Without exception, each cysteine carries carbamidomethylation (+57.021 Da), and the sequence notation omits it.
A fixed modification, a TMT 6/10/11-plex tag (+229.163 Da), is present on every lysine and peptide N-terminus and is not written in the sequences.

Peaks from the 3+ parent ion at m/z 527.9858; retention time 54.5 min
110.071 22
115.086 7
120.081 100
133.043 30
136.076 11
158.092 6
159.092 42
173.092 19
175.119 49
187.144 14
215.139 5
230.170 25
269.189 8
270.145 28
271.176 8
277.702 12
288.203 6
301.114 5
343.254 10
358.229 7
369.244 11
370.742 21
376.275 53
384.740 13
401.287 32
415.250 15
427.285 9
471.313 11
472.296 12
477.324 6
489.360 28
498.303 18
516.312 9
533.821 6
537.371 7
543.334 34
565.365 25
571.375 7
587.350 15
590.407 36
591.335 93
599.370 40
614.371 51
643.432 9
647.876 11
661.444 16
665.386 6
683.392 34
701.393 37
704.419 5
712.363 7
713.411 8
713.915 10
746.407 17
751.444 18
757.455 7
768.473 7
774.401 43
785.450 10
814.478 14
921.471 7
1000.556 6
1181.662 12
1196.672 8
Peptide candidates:
1. RPVWINADILR, 99%
Calculated mass: 1580.9354 Da
Precursor error: +0.1 ppm
Explained intensity: 37%
Cleavages seen: 9 of 10
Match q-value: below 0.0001
Taxon: Mus musculus
Residues whose order the peaks leave open: P2-V3
Fragment annotation:
110.071 22 ?
115.086 7 ?
120.081 100 ?
133.043 30 ?
136.076 11 ?
158.092 6 y_1-NH3+
159.092 42 immonium W
173.092 19 ?
175.119 49 y_1+
187.144 14 ?
215.139 5 ?
230.170 25 tag ion
269.189 8 ?
270.145 28 ?
271.176 8 y_2-NH3+
277.702 12 ?
288.203 6 y_2+
301.114 5 internal NAD
343.254 10 ?
358.229 7 ?
369.244 11 ?
370.742 21 ?
376.275 53 ?
384.740 13 b_4++
401.287 32 y_3+
415.250 15 ?
427.285 9 ?
471.313 11 ?
472.296 12 ?
477.324 6 ?
489.360 28 ?
498.303 18 b_6++
516.312 9 y_4+
533.821 6 b_7++
537.371 7 ?
543.334 34 ?
565.365 25 b_3-NH3+
571.375 7 ?
587.350 15 y_5+
590.407 36 ?
591.335 93 b_8++
599.370 40 ?
614.371 51 ?
643.432 9 ?
647.876 11 b_9++
661.444 16 ?
665.386 6 ?
683.392 34 ?
701.393 37 y_6+
704.419 5 b_10++
712.363 7 ?
713.411 8 ?
713.915 10 ?
746.407 17 ?
751.444 18 b_4-NH3+
757.455 7 ?
768.473 7 b_4+
774.401 43 ?
785.450 10 ?
814.478 14 y_7+
921.471 7 ?
1000.556 6 y_8+
1181.662 12 b_8+
1196.672 8 y_10+

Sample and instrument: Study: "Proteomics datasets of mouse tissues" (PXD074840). Sample organism: Mus musculus. Experimental condition: strain: C57BL/6N; sex: male and female mixed in TMT set. Proteolytic enzyme: trypsin. Note that the data were acquired on Orbitrap Exploris 240 with HCD fragmentation.